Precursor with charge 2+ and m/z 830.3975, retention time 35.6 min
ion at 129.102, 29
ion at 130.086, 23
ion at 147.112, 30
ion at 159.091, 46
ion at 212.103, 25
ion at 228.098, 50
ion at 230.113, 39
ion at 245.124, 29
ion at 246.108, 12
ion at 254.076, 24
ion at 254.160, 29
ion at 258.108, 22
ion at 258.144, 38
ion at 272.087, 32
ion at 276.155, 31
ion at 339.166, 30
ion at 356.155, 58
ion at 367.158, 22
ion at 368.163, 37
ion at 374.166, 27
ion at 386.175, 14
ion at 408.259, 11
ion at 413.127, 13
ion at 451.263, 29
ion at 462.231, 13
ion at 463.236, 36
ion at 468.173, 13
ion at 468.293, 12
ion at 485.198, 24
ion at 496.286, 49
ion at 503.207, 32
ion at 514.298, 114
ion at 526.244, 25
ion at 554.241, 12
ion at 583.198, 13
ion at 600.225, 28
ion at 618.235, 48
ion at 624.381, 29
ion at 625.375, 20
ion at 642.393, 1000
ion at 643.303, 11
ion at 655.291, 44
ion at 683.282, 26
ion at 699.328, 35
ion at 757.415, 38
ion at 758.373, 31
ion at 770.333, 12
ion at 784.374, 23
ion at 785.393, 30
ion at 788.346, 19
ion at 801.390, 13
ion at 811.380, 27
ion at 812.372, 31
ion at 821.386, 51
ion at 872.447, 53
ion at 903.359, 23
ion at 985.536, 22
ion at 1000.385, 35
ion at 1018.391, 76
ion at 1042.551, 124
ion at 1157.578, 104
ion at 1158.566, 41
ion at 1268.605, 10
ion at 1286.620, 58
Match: SGTQEDGLDDPRLEK
Assignment confidence: 0.99
Share of listed intensity explained: 75%
Cleavages seen: 11 of 14
Organism: Homo sapiens
Residues whose order the peaks leave open: S1-G2, P11-L13
Fragment annotation: 642.393 = y5+, 1042.551 = y9+, 1157.578 = y10+, 1018.391 = b10+, 356.155 = b4-H2O+, 1286.620 = y11+, 872.447 = y7+, 821.386 = precursor-H2O++, 228.098 = b3-H2O+, 496.286 = PRLE internal, 618.235 = b6+, 230.113 = TQ internal, 258.144 = y2-H2O+, 757.415 = y6+, 699.328 = y12-NH3++, 1000.385 = b10-H2O+, 503.207 = b5+, 276.155 = y2+, 758.373 = y13++, 147.112 = y1+, 624.381 = y5-H2O+, 254.160 = PR internal, 129.102 = y1-H2O+, 600.225 = b6-H2O+, 374.166 = b4+, 212.103 = TQ-H2O internal, 485.198 = b5-H2O+, 903.359 = b9+, 130.086 = y1-NH3+, 258.108 = QE internal, 985.536 = y8+, 788.346 = b8+, 770.333 = b8-H2O+, 246.108 = b3+, 1268.605 = y11-H2O+

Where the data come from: The biological source of the sample is Homo sapiens. Fragmentation used: HCD.